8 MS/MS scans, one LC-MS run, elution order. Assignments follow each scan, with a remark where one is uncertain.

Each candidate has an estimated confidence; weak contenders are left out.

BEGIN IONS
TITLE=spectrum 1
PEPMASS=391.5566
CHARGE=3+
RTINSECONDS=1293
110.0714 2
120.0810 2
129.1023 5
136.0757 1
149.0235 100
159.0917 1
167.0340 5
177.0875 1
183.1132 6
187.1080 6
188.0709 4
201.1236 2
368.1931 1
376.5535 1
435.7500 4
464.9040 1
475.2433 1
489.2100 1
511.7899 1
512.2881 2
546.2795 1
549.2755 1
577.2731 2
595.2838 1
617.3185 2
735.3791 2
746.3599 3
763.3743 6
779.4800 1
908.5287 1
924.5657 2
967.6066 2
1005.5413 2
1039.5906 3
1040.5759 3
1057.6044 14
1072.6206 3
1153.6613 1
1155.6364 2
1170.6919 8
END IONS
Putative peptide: KVAKEAANRW
Confidence in the match: 0.90
Mods: none; Chemical formula: C52H85N17O14; Explained intensity: 4%
Labelled peaks: 475.2433 -> y3 | 546.2795 -> y4 | 617.3185 -> y5 | 746.3599 -> y6 | 159.0917 -> Imm-W

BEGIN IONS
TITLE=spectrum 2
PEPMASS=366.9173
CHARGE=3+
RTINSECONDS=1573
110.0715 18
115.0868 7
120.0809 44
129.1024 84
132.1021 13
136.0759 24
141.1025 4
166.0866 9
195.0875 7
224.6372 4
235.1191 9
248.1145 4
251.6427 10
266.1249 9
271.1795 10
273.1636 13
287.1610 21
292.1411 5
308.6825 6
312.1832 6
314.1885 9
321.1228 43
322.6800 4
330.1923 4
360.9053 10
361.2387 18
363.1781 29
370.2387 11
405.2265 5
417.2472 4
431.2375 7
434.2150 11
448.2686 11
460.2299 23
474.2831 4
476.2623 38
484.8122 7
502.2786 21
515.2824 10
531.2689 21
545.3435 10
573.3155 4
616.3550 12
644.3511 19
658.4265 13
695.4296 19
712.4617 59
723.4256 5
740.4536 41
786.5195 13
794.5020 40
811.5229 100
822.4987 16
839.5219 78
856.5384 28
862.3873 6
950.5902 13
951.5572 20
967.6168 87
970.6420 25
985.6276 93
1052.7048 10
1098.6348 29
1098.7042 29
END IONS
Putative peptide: KALKIKREL
Confidence in the match: 0.90
Mods: none; Chemical formula: C50H95N15O12; Explained intensity: 7%
Labelled peaks: 132.1021 -> y1 | 417.2472 -> y3 | 545.3435 -> y4 | 658.4265 -> y5 | 786.5195 -> y6 | 970.6420 -> y8 | 361.2387 -> precursor-NH3+++

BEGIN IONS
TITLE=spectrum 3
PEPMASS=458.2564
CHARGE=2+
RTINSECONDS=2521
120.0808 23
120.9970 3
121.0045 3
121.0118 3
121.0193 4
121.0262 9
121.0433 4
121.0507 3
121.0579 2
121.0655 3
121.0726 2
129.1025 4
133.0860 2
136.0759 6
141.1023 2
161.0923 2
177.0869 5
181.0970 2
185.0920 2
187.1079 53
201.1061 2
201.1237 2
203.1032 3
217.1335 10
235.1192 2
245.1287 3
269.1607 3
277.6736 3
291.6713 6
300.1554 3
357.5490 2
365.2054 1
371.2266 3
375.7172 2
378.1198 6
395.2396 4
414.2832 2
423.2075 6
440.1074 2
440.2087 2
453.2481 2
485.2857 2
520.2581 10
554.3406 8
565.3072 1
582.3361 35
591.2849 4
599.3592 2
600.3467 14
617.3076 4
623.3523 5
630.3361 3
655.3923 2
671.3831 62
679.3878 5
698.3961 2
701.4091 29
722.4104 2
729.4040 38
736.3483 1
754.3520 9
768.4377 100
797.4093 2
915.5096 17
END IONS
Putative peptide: FPATRGVPA
Confidence in the match: 0.90
Mods: none; Chemical formula: C42H66N12O11; Explained intensity: 71%
Labelled peaks: 187.1079 -> y2 | 600.3467 -> y6 | 671.3831 -> y7 | 768.4377 -> y8 | 245.1287 -> b2 | 630.3361 -> b6 | 729.4040 -> b7 | 365.2054 -> b7++ | 582.3361 -> y6-H2O | 291.6713 -> y6-H2O++ | 375.7172 -> y8-H2O++ | 217.1335 -> a2 | 701.4091 -> a7 | 915.5096 -> precursor | 120.0808 -> Imm-F

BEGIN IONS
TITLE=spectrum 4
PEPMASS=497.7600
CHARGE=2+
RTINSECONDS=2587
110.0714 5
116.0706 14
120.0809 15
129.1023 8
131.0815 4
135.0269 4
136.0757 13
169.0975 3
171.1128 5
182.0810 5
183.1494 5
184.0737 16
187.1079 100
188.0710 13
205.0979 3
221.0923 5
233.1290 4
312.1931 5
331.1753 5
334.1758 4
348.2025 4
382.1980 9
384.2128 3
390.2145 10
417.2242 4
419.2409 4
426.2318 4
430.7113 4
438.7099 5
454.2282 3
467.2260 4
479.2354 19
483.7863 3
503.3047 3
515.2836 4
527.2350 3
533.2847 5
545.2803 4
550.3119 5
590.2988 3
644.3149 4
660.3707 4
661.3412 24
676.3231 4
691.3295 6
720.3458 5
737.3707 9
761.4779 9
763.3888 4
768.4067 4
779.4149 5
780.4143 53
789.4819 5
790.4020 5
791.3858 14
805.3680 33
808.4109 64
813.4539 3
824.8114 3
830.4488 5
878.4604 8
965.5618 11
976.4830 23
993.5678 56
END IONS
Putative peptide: APIHNQFPA
Confidence in the match: 0.90
Mods: none; Chemical formula: C46H67N13O12; Explained intensity: 46%
Labelled peaks: 187.1079 -> y2 | 334.1758 -> y3 | 169.0975 -> b2 | 419.2409 -> b4 | 533.2847 -> b5 | 661.3412 -> b6 | 331.1753 -> b6++ | 808.4109 -> b7 | 644.3149 -> b6-NH3 | 790.4020 -> b7-H2O | 791.3858 -> b7-NH3 | 780.4143 -> a7 | 348.2025 -> internal PIH | 527.2350 -> internal HNQF | 737.3707 -> internal PIHNQF | 110.0714 -> Imm-H | 120.0809 -> Imm-F

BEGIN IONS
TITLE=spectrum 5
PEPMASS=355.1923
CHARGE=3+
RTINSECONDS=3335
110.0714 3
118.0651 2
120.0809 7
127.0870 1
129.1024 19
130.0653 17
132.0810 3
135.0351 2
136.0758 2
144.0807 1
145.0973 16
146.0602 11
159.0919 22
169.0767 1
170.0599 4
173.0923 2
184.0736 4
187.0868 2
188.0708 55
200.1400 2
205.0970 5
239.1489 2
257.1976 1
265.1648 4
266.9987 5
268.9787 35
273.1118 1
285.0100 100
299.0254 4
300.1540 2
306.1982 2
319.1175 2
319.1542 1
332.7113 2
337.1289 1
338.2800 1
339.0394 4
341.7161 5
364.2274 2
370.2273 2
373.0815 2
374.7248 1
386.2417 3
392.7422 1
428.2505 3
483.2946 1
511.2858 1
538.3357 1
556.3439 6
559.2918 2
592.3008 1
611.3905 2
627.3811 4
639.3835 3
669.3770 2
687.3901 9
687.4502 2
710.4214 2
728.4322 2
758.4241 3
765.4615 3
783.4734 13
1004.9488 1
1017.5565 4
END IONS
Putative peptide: none found

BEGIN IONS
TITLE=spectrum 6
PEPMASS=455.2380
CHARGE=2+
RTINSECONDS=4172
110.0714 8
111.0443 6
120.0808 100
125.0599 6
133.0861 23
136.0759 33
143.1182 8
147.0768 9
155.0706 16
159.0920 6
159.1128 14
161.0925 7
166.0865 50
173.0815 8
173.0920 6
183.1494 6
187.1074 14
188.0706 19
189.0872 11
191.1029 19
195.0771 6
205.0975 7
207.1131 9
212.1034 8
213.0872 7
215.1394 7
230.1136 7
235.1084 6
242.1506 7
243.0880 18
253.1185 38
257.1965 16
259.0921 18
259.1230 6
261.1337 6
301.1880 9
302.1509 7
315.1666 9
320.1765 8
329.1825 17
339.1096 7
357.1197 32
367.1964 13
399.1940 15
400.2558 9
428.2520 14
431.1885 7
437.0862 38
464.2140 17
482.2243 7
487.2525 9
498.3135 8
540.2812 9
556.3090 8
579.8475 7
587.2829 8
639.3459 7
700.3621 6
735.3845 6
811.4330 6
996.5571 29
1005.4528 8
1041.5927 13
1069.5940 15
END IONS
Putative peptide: VSAGIQTSF
Confidence in the match: 0.98
Mods: none; Chemical formula: C40H64N10O14; Explained intensity: 36%
Labelled peaks: 166.0865 -> y1 | 253.1185 -> y2 | 482.2243 -> y4 | 187.1074 -> b2 | 315.1666 -> b4 | 428.2520 -> b5 | 556.3090 -> b6 | 235.1084 -> y2-H2O | 464.2140 -> y4-H2O | 639.3459 -> b7-H2O | 159.1128 -> a2 | 400.2558 -> a5 | 242.1506 -> internal AGI | 329.1825 -> internal SAGI | 120.0808 -> Imm-F

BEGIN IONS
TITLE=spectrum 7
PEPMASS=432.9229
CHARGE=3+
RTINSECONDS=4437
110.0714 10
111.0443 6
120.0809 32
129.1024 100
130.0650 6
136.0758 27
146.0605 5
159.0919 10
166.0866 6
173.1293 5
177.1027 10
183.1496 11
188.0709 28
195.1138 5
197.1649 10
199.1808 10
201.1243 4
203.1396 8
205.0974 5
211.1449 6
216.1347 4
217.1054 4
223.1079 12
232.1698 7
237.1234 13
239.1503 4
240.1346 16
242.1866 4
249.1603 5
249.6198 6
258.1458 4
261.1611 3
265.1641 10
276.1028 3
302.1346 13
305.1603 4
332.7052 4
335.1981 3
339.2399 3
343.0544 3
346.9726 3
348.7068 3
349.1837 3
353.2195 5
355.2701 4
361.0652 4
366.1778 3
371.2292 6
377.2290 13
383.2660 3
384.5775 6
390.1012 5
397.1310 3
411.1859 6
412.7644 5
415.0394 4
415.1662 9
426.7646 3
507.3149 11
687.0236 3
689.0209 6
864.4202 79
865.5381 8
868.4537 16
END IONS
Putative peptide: not identified

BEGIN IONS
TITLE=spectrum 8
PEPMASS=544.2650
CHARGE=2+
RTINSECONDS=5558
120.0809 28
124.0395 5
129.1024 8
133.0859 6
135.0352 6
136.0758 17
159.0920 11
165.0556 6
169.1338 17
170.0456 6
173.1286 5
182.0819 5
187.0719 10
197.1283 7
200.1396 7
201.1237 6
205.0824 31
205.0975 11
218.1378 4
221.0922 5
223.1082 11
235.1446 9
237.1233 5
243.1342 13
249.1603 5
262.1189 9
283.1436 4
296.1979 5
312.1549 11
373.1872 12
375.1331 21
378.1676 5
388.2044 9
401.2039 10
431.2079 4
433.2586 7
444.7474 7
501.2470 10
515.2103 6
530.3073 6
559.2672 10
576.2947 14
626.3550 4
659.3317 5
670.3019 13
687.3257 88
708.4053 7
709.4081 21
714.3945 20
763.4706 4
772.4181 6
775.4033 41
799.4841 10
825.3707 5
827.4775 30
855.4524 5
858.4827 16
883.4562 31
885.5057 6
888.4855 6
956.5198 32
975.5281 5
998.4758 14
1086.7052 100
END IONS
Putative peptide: WPFQQPVDA
Confidence in the match: 0.80
Labelled peaks: 205.0824 -> y2 | 401.2039 -> y4 | 431.2079 -> b3 | 559.2672 -> b4 | 687.3257 -> b5 | 883.4562 -> b7 | 998.4758 -> b8 | 187.0719 -> y2-H2O | 670.3019 -> b5-NH3 | 659.3317 -> a5 | 855.4524 -> a7 | 312.1549 -> internal PVD | 373.1872 -> internal PFQ | 501.2470 -> internal PFQQ | 120.0809 -> Imm-F | 159.0920 -> Imm-W

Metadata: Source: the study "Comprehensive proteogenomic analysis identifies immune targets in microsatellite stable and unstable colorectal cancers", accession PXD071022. The material is from Homo sapiens. Sample conditions: material: primary tumor tissue (colon); clinical group: colorectal adenocarcinoma; extract: HLA class I peptides (W6/32 immunoprecipitation). Digestion protocol: none (no protease). Run on Orbitrap Ascend.